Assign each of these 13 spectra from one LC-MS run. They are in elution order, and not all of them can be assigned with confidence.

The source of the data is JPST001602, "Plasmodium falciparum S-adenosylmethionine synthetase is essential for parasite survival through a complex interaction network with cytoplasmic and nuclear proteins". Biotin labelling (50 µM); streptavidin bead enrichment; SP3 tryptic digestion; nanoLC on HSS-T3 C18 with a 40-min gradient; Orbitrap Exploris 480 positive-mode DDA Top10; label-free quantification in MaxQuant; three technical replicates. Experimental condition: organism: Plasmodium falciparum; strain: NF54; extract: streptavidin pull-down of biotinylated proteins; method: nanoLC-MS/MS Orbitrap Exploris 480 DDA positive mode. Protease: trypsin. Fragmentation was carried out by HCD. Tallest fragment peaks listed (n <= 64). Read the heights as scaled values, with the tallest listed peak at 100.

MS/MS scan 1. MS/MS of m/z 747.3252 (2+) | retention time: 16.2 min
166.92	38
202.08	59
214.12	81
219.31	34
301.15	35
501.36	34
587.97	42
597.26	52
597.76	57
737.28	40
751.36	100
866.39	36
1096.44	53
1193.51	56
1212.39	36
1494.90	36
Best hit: VNSPDDDPNTYEK 90%
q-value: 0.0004; Neutral mass: 1492.636 Da; Order not fixed by the main ion series: V1-N2, P8-K13
Fragment ions:
166.92	38	?
202.08	59	internal-NS
214.12	81	b2
219.31	34	?
301.15	35	b3
501.36	34	?
587.97	42	?
597.26	52	y10++
597.76	57	y10++ isotope
737.28	40	?
751.36	100	y6
866.39	36	y7
1096.44	53	y9
1193.51	56	y10
1212.39	36	?
1494.90	36	?

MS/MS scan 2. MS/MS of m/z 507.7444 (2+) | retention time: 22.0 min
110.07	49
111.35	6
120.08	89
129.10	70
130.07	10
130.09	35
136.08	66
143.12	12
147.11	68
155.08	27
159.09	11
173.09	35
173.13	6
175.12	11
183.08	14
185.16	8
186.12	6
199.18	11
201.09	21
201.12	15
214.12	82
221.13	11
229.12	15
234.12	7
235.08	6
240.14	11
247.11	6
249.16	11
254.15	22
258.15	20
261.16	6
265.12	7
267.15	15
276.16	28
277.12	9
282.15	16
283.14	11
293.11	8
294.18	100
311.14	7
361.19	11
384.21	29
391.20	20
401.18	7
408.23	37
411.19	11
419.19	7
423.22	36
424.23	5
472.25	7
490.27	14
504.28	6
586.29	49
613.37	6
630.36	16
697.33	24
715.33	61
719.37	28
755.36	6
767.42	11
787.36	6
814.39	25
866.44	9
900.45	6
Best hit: EAVEYFEK 99%
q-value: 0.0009; Neutral mass: 1013.474 Da; Order not fixed by the main ion series: E1-A2
Fragment ions:
110.07	49	?
111.35	6	?
120.08	89	Imm-F
129.10	70	y1-H2O
130.07	10	?
130.09	35	y1-NH3
136.08	66	Imm-Y
143.12	12	?
147.11	68	y1
155.08	27	?
159.09	11	?
173.09	35	a2
173.13	6	?
175.12	11	?
183.08	14	b2-H2O
185.16	8	?
186.12	6	?
199.18	11	?
201.09	21	b2
201.12	15	internal-VE-CO
214.12	82	?
221.13	11	?
229.12	15	internal-VE
234.12	7	?
235.08	6	?
240.14	11	?
247.11	6	?
249.16	11	?
254.15	22	?
258.15	20	y2-H2O
261.16	6	?
265.12	7	internal-EY-CO
267.15	15	?
276.16	28	y2
277.12	9	internal-FE
282.15	16	b3-H2O
283.14	11	internal-YF-CO
293.11	8	internal-EY
294.18	100	?
311.14	7	internal-YF
361.19	11	?
384.21	29	?
391.20	20	?
401.18	7	?
408.23	37	?
411.19	11	b4-H2O
419.19	7	?
423.22	36	y3
424.23	5	?
472.25	7	?
490.27	14	?
504.28	6	?
586.29	49	y4
613.37	6	?
630.36	16	?
697.33	24	y5-H2O
715.33	61	y5
719.37	28	?
755.36	6	?
767.42	11	?
787.36	6	?
814.39	25	y6
866.44	9	?
900.45	6	?

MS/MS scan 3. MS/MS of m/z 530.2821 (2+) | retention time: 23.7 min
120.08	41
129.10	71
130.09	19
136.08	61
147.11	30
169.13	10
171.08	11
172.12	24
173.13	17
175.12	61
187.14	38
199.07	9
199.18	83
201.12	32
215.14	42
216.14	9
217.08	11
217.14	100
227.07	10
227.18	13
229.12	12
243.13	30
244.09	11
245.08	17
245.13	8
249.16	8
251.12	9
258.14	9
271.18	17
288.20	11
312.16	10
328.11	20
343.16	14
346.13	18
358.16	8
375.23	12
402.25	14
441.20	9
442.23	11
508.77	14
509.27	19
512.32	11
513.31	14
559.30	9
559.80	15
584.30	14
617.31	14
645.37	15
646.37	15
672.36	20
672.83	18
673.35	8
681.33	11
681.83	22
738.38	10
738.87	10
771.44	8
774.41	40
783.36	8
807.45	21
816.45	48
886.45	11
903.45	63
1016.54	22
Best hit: KDEERNIR 90%
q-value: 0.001; Neutral mass: 1058.550 Da; Order not fixed by the main ion series: K1-D2, E3-R5
Fragment ions:
120.08	41	?
129.10	71	?
130.09	19	?
136.08	61	?
147.11	30	?
169.13	10	?
171.08	11	?
172.12	24	?
173.13	17	?
175.12	61	y1
187.14	38	?
199.07	9	?
199.18	83	?
201.12	32	?
215.14	42	?
216.14	9	?
217.08	11	?
217.14	100	?
227.07	10	?
227.18	13	?
229.12	12	?
243.13	30	?
244.09	11	?
245.08	17	?
245.13	8	?
249.16	8	?
251.12	9	?
258.14	9	?
271.18	17	y2-NH3
288.20	11	y2
312.16	10	?
328.11	20	?
343.16	14	?
346.13	18	?
358.16	8	?
375.23	12	?
402.25	14	y3
441.20	9	?
442.23	11	?
508.77	14	?
509.27	19	?
512.32	11	?
513.31	14	?
559.30	9	?
559.80	15	?
584.30	14	?
617.31	14	?
645.37	15	?
646.37	15	?
672.36	20	?
672.83	18	?
673.35	8	?
681.33	11	?
681.83	22	?
738.38	10	?
738.87	10	?
771.44	8	?
774.41	40	?
783.36	8	?
807.45	21	?
816.45	48	y6
886.45	11	?
903.45	63	?
1016.54	22	?
Likely also present: ILEDTLEEDKNIR (3+), giving 227.18 = b2, 645.37 = y5, 774.41 = y6, 903.45 = y7, 1016.54 = y8

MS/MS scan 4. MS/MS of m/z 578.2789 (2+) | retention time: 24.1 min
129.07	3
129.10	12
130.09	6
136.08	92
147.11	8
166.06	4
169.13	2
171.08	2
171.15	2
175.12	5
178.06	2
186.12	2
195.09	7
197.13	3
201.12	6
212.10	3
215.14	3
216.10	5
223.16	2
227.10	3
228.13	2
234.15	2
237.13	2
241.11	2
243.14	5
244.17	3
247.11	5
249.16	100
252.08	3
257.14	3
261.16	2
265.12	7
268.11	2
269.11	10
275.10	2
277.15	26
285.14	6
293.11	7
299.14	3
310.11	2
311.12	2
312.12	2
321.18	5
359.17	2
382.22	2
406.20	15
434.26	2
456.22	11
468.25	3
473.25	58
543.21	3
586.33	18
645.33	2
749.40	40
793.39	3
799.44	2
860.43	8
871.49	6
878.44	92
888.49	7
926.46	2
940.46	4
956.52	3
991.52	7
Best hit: TNFNNMLSSK 90%
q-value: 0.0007; Neutral mass: 1154.543 Da; Order not fixed by the main ion series: T1-N2, N4-M6
Fragment ions:
129.07	3	?
129.10	12	y1-H2O
130.09	6	y1-NH3
136.08	92	?
147.11	8	y1
166.06	4	?
169.13	2	?
171.08	2	?
171.15	2	?
175.12	5	?
178.06	2	?
186.12	2	?
195.09	7	?
197.13	3	?
201.12	6	?
212.10	3	?
215.14	3	?
216.10	5	b2
223.16	2	?
227.10	3	?
228.13	2	?
234.15	2	y2
237.13	2	?
241.11	2	?
243.14	5	?
244.17	3	?
247.11	5	?
249.16	100	?
252.08	3	?
257.14	3	?
261.16	2	?
265.12	7	?
268.11	2	?
269.11	10	?
275.10	2	?
277.15	26	?
285.14	6	?
293.11	7	?
299.14	3	?
310.11	2	?
311.12	2	?
312.12	2	?
321.18	5	y3
359.17	2	?
382.22	2	?
406.20	15	?
434.26	2	y4
456.22	11	?
468.25	3	?
473.25	58	?
543.21	3	?
586.33	18	?
645.33	2	?
749.40	40	?
793.39	3	y7
799.44	2	?
860.43	8	?
871.49	6	?
878.44	92	?
888.49	7	?
926.46	2	?
940.46	4	y8
956.52	3	?
991.52	7	?
Likely also present: YIEYIPNSR (2+), giving 175.12 = y1, 277.15 = b2, 406.20 = b3, 473.25 = y4, 586.33 = y5, 749.40 = y6, 878.44 = y7, 991.52 = y8

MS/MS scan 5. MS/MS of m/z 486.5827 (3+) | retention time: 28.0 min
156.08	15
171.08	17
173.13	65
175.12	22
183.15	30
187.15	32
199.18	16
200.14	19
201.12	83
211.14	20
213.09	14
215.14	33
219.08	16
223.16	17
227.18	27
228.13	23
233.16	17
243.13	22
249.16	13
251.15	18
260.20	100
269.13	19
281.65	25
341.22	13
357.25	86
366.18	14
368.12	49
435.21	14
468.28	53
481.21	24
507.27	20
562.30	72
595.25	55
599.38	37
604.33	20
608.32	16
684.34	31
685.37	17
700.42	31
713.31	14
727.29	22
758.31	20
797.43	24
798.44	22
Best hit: DDHINYTLEPLK 99%
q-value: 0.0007; Neutral mass: 1456.726 Da; Order not fixed by the main ion series: D1-H3, L8-E9, L11-K12
Fragment ions:
156.08	15	?
171.08	17	?
173.13	65	?
175.12	22	?
183.15	30	?
187.15	32	?
199.18	16	?
200.14	19	?
201.12	83	?
211.14	20	?
213.09	14	?
215.14	33	?
219.08	16	?
223.16	17	?
227.18	27	?
228.13	23	?
233.16	17	?
243.13	22	?
249.16	13	?
251.15	18	?
260.20	100	y2
269.13	19	?
281.65	25	?
341.22	13	?
357.25	86	y3
366.18	14	internal-DHI
368.12	49	b3
435.21	14	?
468.28	53	y4-H2O
481.21	24	b4
507.27	20	?
562.30	72	?
595.25	55	b5
599.38	37	y5
604.33	20	?
608.32	16	?
684.34	31	?
685.37	17	?
700.42	31	y6
713.31	14	?
727.29	22	?
758.31	20	b6
797.43	24	?
798.44	22	?

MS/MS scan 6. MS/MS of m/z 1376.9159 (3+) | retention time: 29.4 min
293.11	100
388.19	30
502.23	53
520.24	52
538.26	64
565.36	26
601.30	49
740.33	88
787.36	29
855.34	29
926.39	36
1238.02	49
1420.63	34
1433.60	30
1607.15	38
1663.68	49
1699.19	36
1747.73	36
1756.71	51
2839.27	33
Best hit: EYLNVNANSEEFEDTTEMQYTSHENNIADSDNYNK 60%
Neutral mass: 4127.726 Da
Fragment ions:
293.11	100	b2
388.19	30	b3-H2O
502.23	53	b4-H2O
520.24	52	b4
538.26	64	y4
565.36	26	?
601.30	49	b5-H2O
740.33	88	y6
787.36	29	b7-NH3
855.34	29	y7
926.39	36	y8
1238.02	49	y21++
1420.63	34	?
1433.60	30	y24++
1607.15	38	?
1663.68	49	?
1699.19	36	?
1747.73	36	?
1756.71	51	?
2839.27	33	?

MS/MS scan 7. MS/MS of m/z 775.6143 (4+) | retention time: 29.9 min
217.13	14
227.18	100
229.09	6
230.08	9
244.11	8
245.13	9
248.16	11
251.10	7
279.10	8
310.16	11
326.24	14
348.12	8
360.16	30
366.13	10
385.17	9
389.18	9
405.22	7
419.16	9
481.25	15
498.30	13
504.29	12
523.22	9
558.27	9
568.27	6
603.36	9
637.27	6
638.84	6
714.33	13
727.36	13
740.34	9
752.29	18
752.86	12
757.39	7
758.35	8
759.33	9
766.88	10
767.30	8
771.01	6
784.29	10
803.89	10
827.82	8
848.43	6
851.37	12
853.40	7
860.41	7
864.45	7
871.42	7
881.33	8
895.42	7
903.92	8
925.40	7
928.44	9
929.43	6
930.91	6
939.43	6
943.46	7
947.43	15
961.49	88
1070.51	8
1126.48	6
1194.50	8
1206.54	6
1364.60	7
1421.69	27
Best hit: LIVPFDYNDESSNTNDSNIPHNDHITK 90%
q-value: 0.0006; Neutral mass: 3098.428 Da; Order not fixed by the main ion series: P4-Y7, N8-E10, N13-T14, N15-I19, P20-D23, H24-I25, T26-K27
Fragment ions:
217.13	14	internal-PF-CO
227.18	100	b2
229.09	6	?
230.08	9	internal-ND
244.11	8	?
245.13	9	internal-PF
248.16	11	y2
251.10	7	internal-DY-CO
279.10	8	internal-DY
310.16	11	?
326.24	14	b3
348.12	8	?
360.16	30	internal-PFD
366.13	10	?
385.17	9	?
389.18	9	?
405.22	7	?
419.16	9	?
481.25	15	y8++
498.30	13	y4
504.29	12	?
523.22	9	internal-PFDY
558.27	9	?
568.27	6	?
603.36	9	?
637.27	6	?
638.84	6	?
714.33	13	internal-PHNDHI
727.36	13	?
740.34	9	?
752.29	18	internal-PFDYND
752.86	12	y13++
757.39	7	?
758.35	8	?
759.33	9	?
766.88	10	?
767.30	8	?
771.01	6	?
784.29	10	?
803.89	10	?
827.82	8	?
848.43	6	?
851.37	12	?
853.40	7	?
860.41	7	y15++
864.45	7	?
871.42	7	?
881.33	8	?
895.42	7	y16-NH3++
903.92	8	y16++
925.40	7	y24+++
928.44	9	?
929.43	6	?
930.91	6	?
939.43	6	?
943.46	7	y8-H2O
947.43	15	y17++
961.49	88	y8
1070.51	8	?
1126.48	6	y20++
1194.50	8	?
1206.54	6	?
1364.60	7	?
1421.69	27	?

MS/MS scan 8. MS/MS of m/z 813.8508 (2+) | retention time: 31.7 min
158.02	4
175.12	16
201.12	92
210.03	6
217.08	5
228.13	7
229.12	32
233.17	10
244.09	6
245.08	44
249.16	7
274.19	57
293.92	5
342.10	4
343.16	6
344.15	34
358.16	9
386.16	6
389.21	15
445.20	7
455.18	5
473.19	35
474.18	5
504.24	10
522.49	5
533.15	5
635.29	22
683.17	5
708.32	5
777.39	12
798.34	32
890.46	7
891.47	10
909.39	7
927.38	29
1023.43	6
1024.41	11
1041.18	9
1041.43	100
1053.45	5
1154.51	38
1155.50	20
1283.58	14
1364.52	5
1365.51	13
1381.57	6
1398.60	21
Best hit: DIDEINEYMDDVR 99%
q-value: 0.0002; Neutral mass: 1625.687 Da; Order not fixed by the main ion series: D1-I2
Fragment ions:
158.02	4	?
175.12	16	y1
201.12	92	a2
210.03	6	?
217.08	5	internal-DE-CO
228.13	7	internal-IN
229.12	32	b2
233.17	10	?
244.09	6	internal-NE
245.08	44	internal-DE
249.16	7	?
274.19	57	y2
293.92	5	?
342.10	4	?
343.16	6	?
344.15	34	b3
358.16	9	internal-IDE
386.16	6	?
389.21	15	y3
445.20	7	a4
455.18	5	b4-H2O
473.19	35	b4
474.18	5	?
504.24	10	y4
522.49	5	?
533.15	5	?
635.29	22	y5
683.17	5	?
708.32	5	?
777.39	12	?
798.34	32	y6
890.46	7	?
891.47	10	?
909.39	7	y7-H2O
927.38	29	y7
1023.43	6	y8-H2O
1024.41	11	y8-NH3
1041.18	9	?
1041.43	100	y8
1053.45	5	?
1154.51	38	y9
1155.50	20	?
1283.58	14	?
1364.52	5	?
1365.51	13	?
1381.57	6	y11-NH3
1398.60	21	y11

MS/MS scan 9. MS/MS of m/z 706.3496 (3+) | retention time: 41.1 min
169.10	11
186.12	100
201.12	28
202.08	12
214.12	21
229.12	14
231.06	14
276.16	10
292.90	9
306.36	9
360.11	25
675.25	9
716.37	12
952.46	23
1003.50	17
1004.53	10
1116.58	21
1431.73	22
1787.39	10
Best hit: NVDDEISDILNEINKEEK 90%
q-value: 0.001; Neutral mass: 2116.027 Da; Order not fixed by the main ion series: N1-V2, D3-I6, S7-I9, N11-E16, E17-K18
Fragment ions:
169.10	11	?
186.12	100	a2
201.12	28	internal-IS
202.08	12	?
214.12	21	b2
229.12	14	?
231.06	14	internal-DD
276.16	10	y2
292.90	9	?
306.36	9	?
360.11	25	?
675.25	9	?
716.37	12	y12++
952.46	23	y16++
1003.50	17	y8
1004.53	10	?
1116.58	21	y9
1431.73	22	y12
1787.39	10	?

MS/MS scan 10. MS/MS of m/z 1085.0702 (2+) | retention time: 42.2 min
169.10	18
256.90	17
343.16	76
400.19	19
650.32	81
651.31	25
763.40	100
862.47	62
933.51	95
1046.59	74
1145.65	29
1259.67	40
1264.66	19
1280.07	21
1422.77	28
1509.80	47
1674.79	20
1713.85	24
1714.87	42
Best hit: LNDLGFSYNVIAVLGSQSSGK 99%
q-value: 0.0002; Neutral mass: 2168.126 Da; Order not fixed by the main ion series: L1-D3, L4-F6, Y8-N9, G15-K21
Fragment ions:
169.10	18	?
256.90	17	?
343.16	76	b3
400.19	19	internal-NDLG
650.32	81	y7
651.31	25	?
763.40	100	y8
862.47	62	y9
933.51	95	y10
1046.59	74	y11
1145.65	29	y12
1259.67	40	?
1264.66	19	?
1280.07	21	?
1422.77	28	y14
1509.80	47	y15
1674.79	20	?
1713.85	24	?
1714.87	42	?

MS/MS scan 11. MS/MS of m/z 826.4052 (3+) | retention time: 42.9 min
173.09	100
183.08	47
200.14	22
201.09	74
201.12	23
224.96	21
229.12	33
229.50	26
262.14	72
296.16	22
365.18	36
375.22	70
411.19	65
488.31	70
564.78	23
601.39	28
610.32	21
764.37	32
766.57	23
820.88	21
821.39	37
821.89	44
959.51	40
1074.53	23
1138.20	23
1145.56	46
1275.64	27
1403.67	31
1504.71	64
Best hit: EALDFFIHTEEWDDQILLDK 90%
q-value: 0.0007; Neutral mass: 2476.194 Da; Order not fixed by the main ion series: E1-A2, L3-I7, E10-W12, D13-Q15, D19-K20
Fragment ions:
173.09	100	a2
183.08	47	b2-H2O
200.14	22	?
201.09	74	b2
201.12	23	internal-LD-CO
224.96	21	?
229.12	33	internal-LD
229.50	26	?
262.14	72	y2
296.16	22	b3-H2O
365.18	36	?
375.22	70	y3
411.19	65	b4-H2O
488.31	70	y4
564.78	23	y9-NH3++
601.39	28	y5
610.32	21	?
764.37	32	?
766.57	23	?
820.88	21	?
821.39	37	y13++
821.89	44	y13++ isotope
959.51	40	y8
1074.53	23	b9
1138.20	23	?
1145.56	46	?
1275.64	27	?
1403.67	31	y11
1504.71	64	y12

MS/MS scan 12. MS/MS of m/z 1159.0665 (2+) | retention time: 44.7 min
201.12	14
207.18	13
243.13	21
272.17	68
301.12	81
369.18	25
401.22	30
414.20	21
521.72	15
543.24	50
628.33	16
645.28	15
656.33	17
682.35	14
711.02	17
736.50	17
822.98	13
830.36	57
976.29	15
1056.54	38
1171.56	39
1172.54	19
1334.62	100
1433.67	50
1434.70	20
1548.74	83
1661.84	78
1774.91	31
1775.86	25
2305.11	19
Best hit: ANDLEILDVYDLINAEDEPR 99%
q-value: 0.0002; Neutral mass: 2316.118 Da; Order not fixed by the main ion series: A1-D3, N14-A15, E16-D17, P19-R20
Fragment ions:
201.12	14	?
207.18	13	?
243.13	21	internal-LE
272.17	68	y2
301.12	81	b3
369.18	25	?
401.22	30	y3
414.20	21	b4
521.72	15	?
543.24	50	b5
628.33	16	a6
645.28	15	y5
656.33	17	b6
682.35	14	?
711.02	17	?
736.50	17	?
822.98	13	?
830.36	57	y7
976.29	15	?
1056.54	38	y9
1171.56	39	y10
1172.54	19	?
1334.62	100	y11
1433.67	50	y12
1434.70	20	?
1548.74	83	y13
1661.84	78	?
1774.91	31	y15
1775.86	25	?
2305.11	19	?

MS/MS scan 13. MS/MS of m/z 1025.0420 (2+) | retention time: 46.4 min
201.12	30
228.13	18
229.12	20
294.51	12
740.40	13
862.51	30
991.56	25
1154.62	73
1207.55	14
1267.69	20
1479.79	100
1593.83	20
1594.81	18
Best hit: DILNNPDIYESFNLLIR 90%
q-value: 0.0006; Neutral mass: 2048.069 Da; Order not fixed by the main ion series: D1-I2, L3-N4, P6-D7, S11-R17
Fragment ions:
201.12	30	a2
228.13	18	internal-LN
229.12	20	b2
294.51	12	?
740.40	13	y12++
862.51	30	y7
991.56	25	y8
1154.62	73	y9
1207.55	14	?
1267.69	20	y10
1479.79	100	y12
1593.83	20	y13
1594.81	18	?